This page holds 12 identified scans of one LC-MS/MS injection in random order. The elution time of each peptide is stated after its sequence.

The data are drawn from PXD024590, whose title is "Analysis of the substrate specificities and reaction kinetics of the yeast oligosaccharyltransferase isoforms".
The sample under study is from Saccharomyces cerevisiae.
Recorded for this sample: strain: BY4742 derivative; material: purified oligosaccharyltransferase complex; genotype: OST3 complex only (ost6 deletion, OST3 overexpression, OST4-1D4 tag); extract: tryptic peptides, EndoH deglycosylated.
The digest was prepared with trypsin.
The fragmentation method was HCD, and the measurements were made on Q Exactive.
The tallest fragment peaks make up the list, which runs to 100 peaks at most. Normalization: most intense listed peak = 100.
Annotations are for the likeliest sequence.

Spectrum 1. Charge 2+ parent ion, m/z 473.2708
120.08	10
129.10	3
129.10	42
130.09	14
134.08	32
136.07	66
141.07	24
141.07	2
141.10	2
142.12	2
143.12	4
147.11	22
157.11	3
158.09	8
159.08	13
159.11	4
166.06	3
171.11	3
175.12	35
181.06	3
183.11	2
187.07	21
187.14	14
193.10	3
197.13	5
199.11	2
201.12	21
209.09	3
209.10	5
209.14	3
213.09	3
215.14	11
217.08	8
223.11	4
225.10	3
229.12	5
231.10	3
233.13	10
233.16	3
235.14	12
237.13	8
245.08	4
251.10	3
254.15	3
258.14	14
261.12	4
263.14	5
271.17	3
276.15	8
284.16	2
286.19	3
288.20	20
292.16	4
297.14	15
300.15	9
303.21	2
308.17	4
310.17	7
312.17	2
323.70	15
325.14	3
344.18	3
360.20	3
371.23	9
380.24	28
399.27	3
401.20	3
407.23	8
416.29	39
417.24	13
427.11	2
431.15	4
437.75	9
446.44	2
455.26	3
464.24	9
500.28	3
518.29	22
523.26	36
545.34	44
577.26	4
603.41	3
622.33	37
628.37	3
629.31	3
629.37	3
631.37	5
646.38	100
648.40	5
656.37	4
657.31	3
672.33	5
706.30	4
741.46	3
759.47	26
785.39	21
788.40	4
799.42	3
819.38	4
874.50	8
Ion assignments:
129.10 y1-H2O
130.09 y1-NH3
147.11 y1
159.08 a2
187.07 b2
286.19 y2-NH3
300.15 b3
303.21 y2
323.70 y5^2
344.18 int LTE
371.23 y6-H2O^2
380.24 y6^2
399.27 y3-NH3
401.20 b4
416.29 y3
437.75 y7^2
500.28 int TELR
545.34 y4
628.37 y5-H2O
646.38 y5
741.46 y6-H2O
759.47 y6
799.42 b7
874.50 y7
Sequence: ADLTELRK
Conf.: high, 99%
Not ruled out: none found
RT: 21.2 min

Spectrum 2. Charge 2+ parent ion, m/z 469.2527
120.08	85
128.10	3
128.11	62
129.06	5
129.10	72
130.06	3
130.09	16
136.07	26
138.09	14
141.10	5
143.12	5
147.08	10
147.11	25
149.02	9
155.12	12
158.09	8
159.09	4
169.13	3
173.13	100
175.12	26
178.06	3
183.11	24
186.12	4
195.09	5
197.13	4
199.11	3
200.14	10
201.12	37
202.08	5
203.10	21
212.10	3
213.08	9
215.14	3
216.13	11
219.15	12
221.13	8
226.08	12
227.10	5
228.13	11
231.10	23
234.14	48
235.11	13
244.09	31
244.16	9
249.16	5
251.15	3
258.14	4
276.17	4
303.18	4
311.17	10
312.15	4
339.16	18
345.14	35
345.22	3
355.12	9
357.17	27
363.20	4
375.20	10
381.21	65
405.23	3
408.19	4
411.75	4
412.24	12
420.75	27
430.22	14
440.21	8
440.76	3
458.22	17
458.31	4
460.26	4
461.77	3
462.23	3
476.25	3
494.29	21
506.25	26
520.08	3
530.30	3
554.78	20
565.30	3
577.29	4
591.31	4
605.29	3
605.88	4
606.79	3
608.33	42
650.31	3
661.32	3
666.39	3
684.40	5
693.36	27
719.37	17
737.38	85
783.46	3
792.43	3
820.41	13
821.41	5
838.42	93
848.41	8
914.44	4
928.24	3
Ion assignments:
120.08 immonium F
129.10 y1-H2O
130.09 y1-NH3
147.11 y1
173.13 a2
183.11 b2-H2O
200.14 int NL-CO
201.12 b2
203.10 int TE-CO
213.08 int TE-H2O
216.13 y2-H2O
226.08 int EN-H2O
228.13 int NL
231.10 int TE
234.14 y2
235.11 int FS
244.09 int EN
312.15 b3-H2O
339.16 int ENL-H2O
345.14 int TEN
357.17 int ENL
363.20 y3-H2O
375.20 int NLF
381.21 y3
458.22 int TENL
462.23 int NLFS
494.29 y4
591.31 y5-NH3
608.33 y5
719.37 y6-H2O
737.38 y6
820.41 y7-H2O
838.42 y7
Sequence: VTENLFSK
Conf.: high, 99%
Not ruled out: none found
RT: 37.1 min

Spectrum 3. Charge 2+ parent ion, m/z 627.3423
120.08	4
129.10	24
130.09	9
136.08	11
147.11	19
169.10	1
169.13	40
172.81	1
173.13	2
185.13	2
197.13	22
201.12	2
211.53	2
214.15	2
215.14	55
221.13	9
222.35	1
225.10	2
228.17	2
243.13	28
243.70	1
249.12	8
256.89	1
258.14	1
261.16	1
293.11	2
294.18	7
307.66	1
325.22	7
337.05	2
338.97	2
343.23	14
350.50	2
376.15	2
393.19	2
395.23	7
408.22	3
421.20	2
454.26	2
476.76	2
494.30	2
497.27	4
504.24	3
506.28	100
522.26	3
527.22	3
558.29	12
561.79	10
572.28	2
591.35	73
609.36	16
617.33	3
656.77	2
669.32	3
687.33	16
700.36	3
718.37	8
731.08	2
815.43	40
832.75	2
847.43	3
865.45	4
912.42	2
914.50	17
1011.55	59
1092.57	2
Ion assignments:
120.08 immonium F
129.10 y1-H2O
130.09 y1-NH3
136.08 immonium Y
147.11 y1
169.13 int PV-CO
197.13 int PV
215.14 a2
221.13 int TF-CO
228.17 int VK
243.13 b2
249.12 int TF
258.14 int KE
293.11 int EY
294.18 y2
325.22 int PVK
395.23 y3
408.22 y6^2
421.20 int KEY
454.26 int EPVK
497.27 y8-H2O^2
506.28 y8^2
522.26 int KEYT
558.29 y4
561.79 y9-H2O^2
617.33 int PVKEY
669.32 y5-H2O
687.33 y5
718.37 int PVKEYT
815.43 y6
914.50 y7
1011.55 y8
Sequence: LEPVKEYTFK
Conf.: high, 99%
Not ruled out: none found
RT: 38.0 min

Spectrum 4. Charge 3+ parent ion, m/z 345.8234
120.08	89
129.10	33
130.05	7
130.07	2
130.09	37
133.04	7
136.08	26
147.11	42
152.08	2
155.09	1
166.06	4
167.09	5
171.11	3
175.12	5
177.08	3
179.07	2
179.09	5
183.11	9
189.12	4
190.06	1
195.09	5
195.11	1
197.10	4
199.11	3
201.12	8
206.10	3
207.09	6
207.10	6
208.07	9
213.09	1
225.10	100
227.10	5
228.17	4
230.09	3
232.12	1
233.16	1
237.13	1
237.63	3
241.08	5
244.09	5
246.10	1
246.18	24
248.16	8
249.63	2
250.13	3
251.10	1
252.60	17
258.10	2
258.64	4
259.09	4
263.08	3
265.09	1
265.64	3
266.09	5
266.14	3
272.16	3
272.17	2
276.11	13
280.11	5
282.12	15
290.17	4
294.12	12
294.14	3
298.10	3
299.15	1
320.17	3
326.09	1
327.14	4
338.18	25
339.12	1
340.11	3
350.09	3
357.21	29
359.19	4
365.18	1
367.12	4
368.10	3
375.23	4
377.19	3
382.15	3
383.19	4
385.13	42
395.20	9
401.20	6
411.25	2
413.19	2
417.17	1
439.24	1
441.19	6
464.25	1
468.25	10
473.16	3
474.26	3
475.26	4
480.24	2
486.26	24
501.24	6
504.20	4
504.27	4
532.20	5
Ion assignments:
120.08 immonium F
129.10 y1-H2O
130.09 y1-NH3
133.04 immonium C(cam)
147.11 y1
197.10 a2
207.09 b2-H2O
225.10 b2
228.17 y2-H2O
241.08 int EE-H2O
246.18 y2
259.09 int EE
298.10 int HC[+57.0215]
357.21 y3-H2O
367.12 b3-H2O
375.23 y3
385.13 b3
486.26 y4-H2O
504.20 a4
504.27 y4
532.20 b4
Sequence: SHC[+57.0215]FEEVK
Conf.: high, 99%
Not ruled out: none found
RT: 12.5 min

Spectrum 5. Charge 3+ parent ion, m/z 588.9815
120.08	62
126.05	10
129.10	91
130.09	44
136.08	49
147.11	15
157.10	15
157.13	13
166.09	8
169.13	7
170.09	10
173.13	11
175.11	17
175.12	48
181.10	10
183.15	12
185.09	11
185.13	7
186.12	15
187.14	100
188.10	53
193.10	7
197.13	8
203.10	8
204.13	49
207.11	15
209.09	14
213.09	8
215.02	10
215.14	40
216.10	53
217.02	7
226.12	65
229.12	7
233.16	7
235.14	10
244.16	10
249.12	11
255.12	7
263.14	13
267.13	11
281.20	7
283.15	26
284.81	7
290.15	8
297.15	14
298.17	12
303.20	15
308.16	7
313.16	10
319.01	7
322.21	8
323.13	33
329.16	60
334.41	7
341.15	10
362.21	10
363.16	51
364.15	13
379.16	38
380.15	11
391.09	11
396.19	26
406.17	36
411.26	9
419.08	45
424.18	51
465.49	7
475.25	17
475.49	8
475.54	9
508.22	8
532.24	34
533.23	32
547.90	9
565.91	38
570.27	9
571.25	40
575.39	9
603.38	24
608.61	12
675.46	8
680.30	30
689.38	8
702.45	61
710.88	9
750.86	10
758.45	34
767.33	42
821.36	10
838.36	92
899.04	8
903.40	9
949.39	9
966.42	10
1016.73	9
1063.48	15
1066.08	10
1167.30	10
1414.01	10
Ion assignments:
120.08 immonium F
175.12 y1
290.15 y2
297.15 int PQA
362.21 int TIF
532.24 y9^2
533.23 y4
575.39 a5
603.38 b5
680.30 y5
702.45 b6
767.33 y6
838.36 y7
949.39 y8-NH3
966.42 y8
1063.48 y9
Sequence: KITIFVPQASFNEDR
Conf.: high, 99%
Not ruled out: none found
RT: 63.7 min

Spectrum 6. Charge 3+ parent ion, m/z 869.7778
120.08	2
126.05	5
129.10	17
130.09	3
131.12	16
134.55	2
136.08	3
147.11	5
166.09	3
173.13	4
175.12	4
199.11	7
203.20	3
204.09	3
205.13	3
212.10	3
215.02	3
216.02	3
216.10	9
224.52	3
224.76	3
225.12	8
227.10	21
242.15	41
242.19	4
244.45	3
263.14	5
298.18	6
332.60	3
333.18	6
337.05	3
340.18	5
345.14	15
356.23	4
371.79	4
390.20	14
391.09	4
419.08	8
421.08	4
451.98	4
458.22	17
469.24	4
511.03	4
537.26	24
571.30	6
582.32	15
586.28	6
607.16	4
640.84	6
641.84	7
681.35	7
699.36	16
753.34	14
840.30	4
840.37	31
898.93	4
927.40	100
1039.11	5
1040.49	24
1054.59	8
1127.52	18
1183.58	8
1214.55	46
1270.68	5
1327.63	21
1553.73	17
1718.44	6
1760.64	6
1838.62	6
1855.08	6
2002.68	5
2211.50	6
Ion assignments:
120.08 immonium F
129.10 y1-H2O
130.09 y1-NH3
147.11 y1
199.11 int PE-CO
212.10 int NP
216.10 int QS
225.12 b2-NH3
227.10 int PE
242.15 b2
242.19 int IK
333.18 y3
340.18 int PEI
345.14 int SQE
356.23 int IKN
390.20 y4
458.22 int SQEI
469.24 int KNPE
537.26 y5
586.28 b5
640.84 b11^2
681.35 b6-H2O
699.36 b6
753.34 y7
840.37 y8
927.40 y9
1040.49 y10
1054.59 b9
1127.52 y11
1183.58 y22^2
1214.55 y12
1327.63 y13
1553.73 y15
Sequence: IQSQEIIKNPEISSISSSEFGGEK
Conf.: high, 99%
Not ruled out: none found
RT: 63.6 min

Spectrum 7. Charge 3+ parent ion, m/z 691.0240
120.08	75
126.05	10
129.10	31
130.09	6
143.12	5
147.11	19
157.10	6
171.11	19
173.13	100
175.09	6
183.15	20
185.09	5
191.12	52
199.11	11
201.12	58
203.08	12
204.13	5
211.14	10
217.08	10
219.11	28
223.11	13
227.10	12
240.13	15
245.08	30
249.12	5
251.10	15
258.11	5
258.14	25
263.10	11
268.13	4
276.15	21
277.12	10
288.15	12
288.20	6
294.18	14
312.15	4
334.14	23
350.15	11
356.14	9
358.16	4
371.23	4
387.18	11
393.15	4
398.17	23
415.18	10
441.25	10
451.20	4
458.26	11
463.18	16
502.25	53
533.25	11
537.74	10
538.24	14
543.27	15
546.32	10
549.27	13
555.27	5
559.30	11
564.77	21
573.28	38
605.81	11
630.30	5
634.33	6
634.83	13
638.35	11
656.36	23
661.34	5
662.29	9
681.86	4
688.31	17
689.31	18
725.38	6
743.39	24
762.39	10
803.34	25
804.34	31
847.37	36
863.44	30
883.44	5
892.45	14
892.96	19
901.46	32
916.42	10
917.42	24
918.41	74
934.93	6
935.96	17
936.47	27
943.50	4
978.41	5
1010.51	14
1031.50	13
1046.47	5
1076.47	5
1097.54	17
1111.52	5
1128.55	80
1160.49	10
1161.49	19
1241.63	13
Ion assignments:
129.10 y1-H2O
130.09 y1-NH3
147.11 y1
173.13 a2
201.12 b2
258.14 y2-H2O
276.15 y2
288.15 b3
371.23 int EKI
387.18 y3-H2O
415.18 int PTSE
451.20 y8-NH3^2
458.26 int SEKI
533.25 y4
543.27 int PTSEK
555.27 b6-H2O
564.77 y10^2
573.28 b6
656.36 int PTSEKI
662.29 y5
847.37 y7
883.44 y16-H2O^2
892.45 y16^2
892.96 y16^2 M+1
918.41 y8
935.96 y17^2
936.47 y17^2 M+1
943.50 b9
1031.50 y9
1111.52 y10-NH3
1128.55 y10
1241.63 y11
Sequence: SLSPTSEKIPIAGQEQEEK
Conf.: high, 99%
Not ruled out: none found
RT: 42.4 min

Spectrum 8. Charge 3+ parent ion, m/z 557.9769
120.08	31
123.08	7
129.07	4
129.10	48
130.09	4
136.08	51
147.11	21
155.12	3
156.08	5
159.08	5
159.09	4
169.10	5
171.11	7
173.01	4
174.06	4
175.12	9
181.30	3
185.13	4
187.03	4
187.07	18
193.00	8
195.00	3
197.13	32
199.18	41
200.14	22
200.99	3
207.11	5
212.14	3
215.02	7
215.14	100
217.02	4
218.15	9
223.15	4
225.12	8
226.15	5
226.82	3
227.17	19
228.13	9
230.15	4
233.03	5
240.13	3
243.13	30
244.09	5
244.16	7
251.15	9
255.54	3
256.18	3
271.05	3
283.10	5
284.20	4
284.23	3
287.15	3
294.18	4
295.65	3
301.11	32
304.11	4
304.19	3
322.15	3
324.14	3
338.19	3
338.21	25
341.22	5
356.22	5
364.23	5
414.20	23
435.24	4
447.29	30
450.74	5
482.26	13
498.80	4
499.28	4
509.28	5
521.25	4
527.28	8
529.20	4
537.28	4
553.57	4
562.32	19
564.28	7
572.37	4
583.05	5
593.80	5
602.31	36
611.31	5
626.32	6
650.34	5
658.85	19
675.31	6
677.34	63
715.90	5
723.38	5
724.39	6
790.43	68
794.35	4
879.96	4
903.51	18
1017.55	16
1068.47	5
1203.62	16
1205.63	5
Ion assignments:
129.10 y1-H2O
130.09 y1-NH3
147.11 y1
159.08 int GE-CO
171.11 int LG
187.07 int GE
199.18 int IL-CO
200.14 y2-H2O
212.14 int TK-H2O
215.14 a2
218.15 y2
225.12 b2-H2O
227.17 int IL
228.13 int NL
230.15 int TK
243.13 b2
244.09 int EN
283.10 int GEN-H2O
284.20 int LLG
301.11 int GEN
338.21 b3-H2O
341.22 int NLL
356.22 b3
414.20 int LGEN
447.29 y4
509.28 y9^2
562.32 y5
593.80 y11-NH3^2
602.31 y11^2
650.34 y12-NH3^2
658.85 y12^2
677.34 y6
790.43 y7
903.51 y8
1017.55 y9
1203.62 y11
Sequence: EILLGENLLDDTKAK
Conf.: high, 99%
Not ruled out: none found
RT: 68.7 min

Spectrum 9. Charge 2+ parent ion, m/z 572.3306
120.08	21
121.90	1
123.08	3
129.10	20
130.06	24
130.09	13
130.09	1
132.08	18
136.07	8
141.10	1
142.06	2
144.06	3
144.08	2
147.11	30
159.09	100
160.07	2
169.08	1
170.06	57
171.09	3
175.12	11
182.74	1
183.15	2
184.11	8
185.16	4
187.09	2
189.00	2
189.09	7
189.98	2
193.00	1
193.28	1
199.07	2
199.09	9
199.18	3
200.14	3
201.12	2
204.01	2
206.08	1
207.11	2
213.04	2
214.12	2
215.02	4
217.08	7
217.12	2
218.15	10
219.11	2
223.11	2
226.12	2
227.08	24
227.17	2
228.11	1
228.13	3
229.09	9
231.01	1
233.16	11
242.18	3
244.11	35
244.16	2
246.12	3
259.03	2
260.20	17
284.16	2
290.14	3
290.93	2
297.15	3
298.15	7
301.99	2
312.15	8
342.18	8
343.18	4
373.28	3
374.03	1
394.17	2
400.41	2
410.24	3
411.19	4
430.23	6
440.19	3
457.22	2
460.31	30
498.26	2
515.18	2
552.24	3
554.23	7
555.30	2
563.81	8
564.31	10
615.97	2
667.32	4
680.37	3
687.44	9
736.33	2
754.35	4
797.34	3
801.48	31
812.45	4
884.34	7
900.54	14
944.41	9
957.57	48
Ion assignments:
129.10 y1-H2O
130.09 y1-NH3
147.11 y1
159.09 immonium W
199.18 int LL-CO
200.14 int NI-CO
201.12 int IS
214.12 int VN
227.17 int LL
228.13 int NI
229.09 int NN
242.18 y2-H2O
244.11 b2
260.20 y2
342.18 int NNI
343.18 b3
373.28 y3
440.19 b4-NH3
457.22 b4
460.31 y4
554.23 b5-NH3
563.81 p-NH3^2
564.31 p-NH3^2 M+1
667.32 b6-NH3
687.44 y6
754.35 b7-NH3
801.48 y7
900.54 y8
957.57 y9
Sequence: WGVNNISLLK
Conf.: high, 99%
Not ruled out: none found
RT: 72.4 min

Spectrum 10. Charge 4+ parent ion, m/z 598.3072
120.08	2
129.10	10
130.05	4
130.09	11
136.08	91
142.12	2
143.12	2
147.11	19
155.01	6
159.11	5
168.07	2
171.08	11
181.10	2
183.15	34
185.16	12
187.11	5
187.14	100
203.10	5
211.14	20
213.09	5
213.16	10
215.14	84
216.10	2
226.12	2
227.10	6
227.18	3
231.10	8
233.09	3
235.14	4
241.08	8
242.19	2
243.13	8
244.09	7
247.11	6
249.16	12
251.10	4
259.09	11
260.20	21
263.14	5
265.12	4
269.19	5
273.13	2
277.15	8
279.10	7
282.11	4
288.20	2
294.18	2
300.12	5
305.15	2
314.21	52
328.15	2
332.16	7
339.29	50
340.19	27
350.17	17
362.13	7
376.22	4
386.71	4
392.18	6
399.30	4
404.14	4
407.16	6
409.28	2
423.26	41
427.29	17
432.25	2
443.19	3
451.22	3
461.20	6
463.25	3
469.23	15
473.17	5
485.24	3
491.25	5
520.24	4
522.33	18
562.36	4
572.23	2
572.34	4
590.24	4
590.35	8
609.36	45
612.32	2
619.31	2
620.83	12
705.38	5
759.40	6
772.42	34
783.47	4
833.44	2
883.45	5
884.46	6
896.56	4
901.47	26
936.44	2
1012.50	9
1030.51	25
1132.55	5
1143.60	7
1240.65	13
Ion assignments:
129.10 y1-H2O
130.09 y1-NH3
136.08 immonium Y
147.11 y1
159.11 int SV-CO
183.15 int PL-CO
185.16 int LV-CO
187.11 int SV
187.14 a2
203.10 int TE-CO
211.14 int PL
213.09 int TE-H2O
213.16 int LV
215.14 b2
216.10 int QS
227.10 int EP
231.10 int TE
233.09 int YS-H2O
235.14 int VY-CO
241.08 int EE-H2O
242.19 y2-H2O
243.13 int LE
244.09 int DQ
249.16 int LY-CO
251.10 int YS
259.09 int EE
260.20 y2
263.14 int VY
277.15 int LY
279.10 int YD
314.21 b3
328.15 int TEP
332.16 int YSV-H2O
340.19 int EPL
350.17 int YSV
376.22 int VLY
386.71 y6^2
392.18 int LYD
399.30 a4
407.16 int YDQ
409.28 b4-H2O
423.26 y3
427.29 b4
463.25 int SVYL
469.23 int EPLE
491.25 int VLYD
520.24 int LYDQ
522.33 y4
562.36 a5
572.34 b5-H2O
590.35 b5
609.36 y5
620.83 y10^2
705.38 b6
772.42 y6
833.44 b7
883.45 y7-H2O
901.47 y7
1012.50 y8-H2O
1030.51 y8
1132.55 b10-H2O
1143.60 y9
1240.65 y10
Sequence: TLVLYDQSTEPLEEYSVYLK
Conf.: high, 99%
Not ruled out: none found
RT: 91.5 min

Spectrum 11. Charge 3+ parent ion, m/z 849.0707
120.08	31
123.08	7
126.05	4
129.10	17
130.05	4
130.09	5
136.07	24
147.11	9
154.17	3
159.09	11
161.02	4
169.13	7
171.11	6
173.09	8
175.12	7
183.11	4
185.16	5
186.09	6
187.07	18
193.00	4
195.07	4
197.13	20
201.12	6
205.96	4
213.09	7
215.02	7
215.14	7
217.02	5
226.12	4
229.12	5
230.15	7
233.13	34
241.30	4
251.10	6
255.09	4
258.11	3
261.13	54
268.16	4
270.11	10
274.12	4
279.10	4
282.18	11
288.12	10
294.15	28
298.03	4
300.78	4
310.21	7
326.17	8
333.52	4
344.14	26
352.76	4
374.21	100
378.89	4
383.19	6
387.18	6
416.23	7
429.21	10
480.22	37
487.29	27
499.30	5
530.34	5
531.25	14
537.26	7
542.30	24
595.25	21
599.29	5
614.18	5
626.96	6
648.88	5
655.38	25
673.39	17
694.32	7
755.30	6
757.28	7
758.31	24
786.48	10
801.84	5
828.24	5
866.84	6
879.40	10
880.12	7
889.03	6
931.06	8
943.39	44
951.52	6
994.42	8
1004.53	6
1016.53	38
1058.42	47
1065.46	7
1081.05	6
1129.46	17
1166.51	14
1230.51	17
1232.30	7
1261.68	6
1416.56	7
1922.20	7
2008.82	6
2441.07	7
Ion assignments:
129.10 y1-H2O
130.09 y1-NH3
136.07 immonium Y
147.11 y1
159.09 immonium W
171.11 int LG
173.09 int TA
183.11 int LS-H2O
186.09 int GQ
187.07 int GE
197.13 b2-CH4SO
201.12 int LS
229.12 int LD
230.15 y2-CH4SO
233.13 a2
251.10 int YD-CO
261.13 b2
270.11 int GET-H2O
279.10 int YD
288.12 int GET
294.15 y2
310.21 b3-CH4SO
344.14 int LDD
374.21 b3
416.23 y3-CH4SO
480.22 y3
487.29 b4
531.25 y4-CH4SO
595.25 y4
655.38 b6-H2O
673.39 b6
694.32 y5-CH4SO
758.31 y5
786.48 b7
879.40 y7-CH4SO
943.39 y7
994.42 y8-CH4SO
1016.53 b9
1058.42 y8
1065.46 y9-CH4SO
1129.46 y9
1166.51 y10-CH4SO
1230.51 y10
1416.56 y12
Sequence: M[+15.9949]LLLSVLDDLGETADGQYDWM[+15.9949]K
Conf.: high, 99%
Not ruled out: none found
RT: 95.9 min

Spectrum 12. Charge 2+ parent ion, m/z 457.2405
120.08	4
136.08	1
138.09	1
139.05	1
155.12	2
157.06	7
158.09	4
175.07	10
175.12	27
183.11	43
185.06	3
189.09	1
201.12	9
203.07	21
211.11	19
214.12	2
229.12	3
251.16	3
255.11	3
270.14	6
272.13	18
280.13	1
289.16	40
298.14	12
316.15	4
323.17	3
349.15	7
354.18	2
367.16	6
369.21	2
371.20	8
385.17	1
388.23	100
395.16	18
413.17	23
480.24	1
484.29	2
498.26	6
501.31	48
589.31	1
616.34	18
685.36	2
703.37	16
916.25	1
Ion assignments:
158.09 y1-NH3
175.07 int SD-CO
175.12 y1
183.11 a2
185.06 int SD-H2O
201.12 int DI-CO
203.07 int SD
211.11 b2
214.12 int VN
229.12 int DI
251.16 y4^2
270.14 a3
272.13 y2-NH3
280.13 b3-H2O
289.16 y2
298.14 b3
316.15 int SDI
371.20 y3-NH3
385.17 a4
388.23 y3
395.16 b4-H2O
413.17 b4
484.29 y4-NH3
501.31 y4
616.34 y5
685.36 y6-H2O
703.37 y6
Sequence: [-17.0265]-QVSDIVNR
Conf.: high, 99%
Not ruled out: none found
RT: 51.4 min